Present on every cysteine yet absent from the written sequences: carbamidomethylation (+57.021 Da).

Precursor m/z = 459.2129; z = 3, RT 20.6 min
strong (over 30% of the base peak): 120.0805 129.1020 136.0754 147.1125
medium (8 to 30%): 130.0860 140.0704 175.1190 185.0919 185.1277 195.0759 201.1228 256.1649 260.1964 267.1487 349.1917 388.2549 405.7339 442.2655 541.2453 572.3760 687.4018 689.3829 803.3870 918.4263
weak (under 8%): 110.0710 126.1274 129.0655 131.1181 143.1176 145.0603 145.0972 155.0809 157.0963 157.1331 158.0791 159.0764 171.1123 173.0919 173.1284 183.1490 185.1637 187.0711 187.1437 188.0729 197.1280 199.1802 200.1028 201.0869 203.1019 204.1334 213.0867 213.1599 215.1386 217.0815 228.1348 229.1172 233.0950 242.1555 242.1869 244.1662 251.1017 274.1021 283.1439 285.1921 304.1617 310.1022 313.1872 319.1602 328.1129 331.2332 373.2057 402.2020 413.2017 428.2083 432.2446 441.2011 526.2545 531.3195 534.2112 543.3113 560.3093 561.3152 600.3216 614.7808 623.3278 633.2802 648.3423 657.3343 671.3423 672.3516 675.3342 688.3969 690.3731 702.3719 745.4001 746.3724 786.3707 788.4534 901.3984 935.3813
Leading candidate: FFYDQDRQEK (99%)
PTMs: none | Formula: C62H86N16O20 | Precursor neutral mass: 1374.617 Da | Residues the ladder does not order: R7-E9
Marked peaks: Imm-F (120.0805), y1-H2O+ (129.1020), y1-NH3+ (130.0860), Imm-Y (136.0754), y1+ (147.1125), a2+ (267.1487), y6++ (402.2020), y8++ (541.2453), y4+ (560.3093), y9++ (614.7808), y5-H2O+ (657.3343), y5+ (675.3342), y6-NH3+ (786.3707), y6+ (803.3870), y7-NH3+ (901.3984), y7+ (918.4263)

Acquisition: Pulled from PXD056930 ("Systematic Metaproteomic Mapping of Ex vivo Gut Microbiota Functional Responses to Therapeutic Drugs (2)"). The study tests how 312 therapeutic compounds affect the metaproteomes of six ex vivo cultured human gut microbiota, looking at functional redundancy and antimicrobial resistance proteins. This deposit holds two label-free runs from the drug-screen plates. Cleavage enzyme: trypsin. Precursors were fragmented using HCD; instrument: Orbitrap Exploris 480.